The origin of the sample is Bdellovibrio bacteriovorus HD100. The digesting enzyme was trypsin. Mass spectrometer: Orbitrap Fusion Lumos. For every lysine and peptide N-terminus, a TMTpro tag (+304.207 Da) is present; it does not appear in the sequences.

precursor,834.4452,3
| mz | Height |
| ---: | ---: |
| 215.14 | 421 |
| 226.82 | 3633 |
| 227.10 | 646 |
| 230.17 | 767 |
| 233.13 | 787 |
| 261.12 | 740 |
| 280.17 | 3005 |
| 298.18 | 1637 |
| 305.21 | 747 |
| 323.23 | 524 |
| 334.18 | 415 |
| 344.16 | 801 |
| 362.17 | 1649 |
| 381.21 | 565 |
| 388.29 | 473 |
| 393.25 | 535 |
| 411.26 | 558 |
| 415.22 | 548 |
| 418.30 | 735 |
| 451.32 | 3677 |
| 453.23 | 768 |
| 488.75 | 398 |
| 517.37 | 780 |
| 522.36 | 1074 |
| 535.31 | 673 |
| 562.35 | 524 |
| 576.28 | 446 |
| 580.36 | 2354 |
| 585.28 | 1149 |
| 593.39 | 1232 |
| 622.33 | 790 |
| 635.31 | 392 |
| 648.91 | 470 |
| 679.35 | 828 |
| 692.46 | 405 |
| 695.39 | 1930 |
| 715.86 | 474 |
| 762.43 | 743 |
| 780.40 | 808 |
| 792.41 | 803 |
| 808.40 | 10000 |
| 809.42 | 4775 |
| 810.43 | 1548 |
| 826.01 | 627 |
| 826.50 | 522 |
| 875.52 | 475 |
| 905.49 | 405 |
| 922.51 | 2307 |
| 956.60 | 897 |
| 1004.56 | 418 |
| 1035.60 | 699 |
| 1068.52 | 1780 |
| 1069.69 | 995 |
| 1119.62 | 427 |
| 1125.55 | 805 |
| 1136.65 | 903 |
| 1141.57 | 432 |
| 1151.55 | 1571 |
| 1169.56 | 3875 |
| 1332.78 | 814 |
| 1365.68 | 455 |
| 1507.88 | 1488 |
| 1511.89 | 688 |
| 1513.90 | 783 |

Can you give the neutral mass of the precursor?
From (m/z − 1.00728) × 3 we get 2500.314 Da.

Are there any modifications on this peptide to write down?
No reportable modification.

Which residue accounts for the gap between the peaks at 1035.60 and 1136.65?
The separation is 101.05, consistent with threonine (T) at residue mass 101.05.

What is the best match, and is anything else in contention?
{"TESGEPYTPVTLLNDEK": "99%"}

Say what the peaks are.
* 215.14 = int. TL
* 227.10 = int. EP
* 233.13 = int. PY-28
* 261.12 = int. PY
* 280.17 = int. TPV-18
* 298.18 = int. TPV
* 305.21 = whole tag
* 344.16 = int. PYT-18
* 362.17 = int. PYT
* 411.26 = int. PVTL
* 451.32 = y1
* 535.31 = b2
* 562.35 = y2-18
* 580.36 = y2
* 622.33 = b3
* 679.35 = b4
* 695.39 = y3
* 780.40 = a5
* 792.41 = y4-17
* 808.40 = b5
* 905.49 = y5-17
* 922.51 = y5
* 1035.60 = y6
* 1068.52 = b7
* 1119.62 = y7-17
* 1136.65 = y7
* 1141.57 = a8
* 1151.55 = b8-18
* 1169.56 = b8
* 1332.78 = y9
* 1365.68 = b10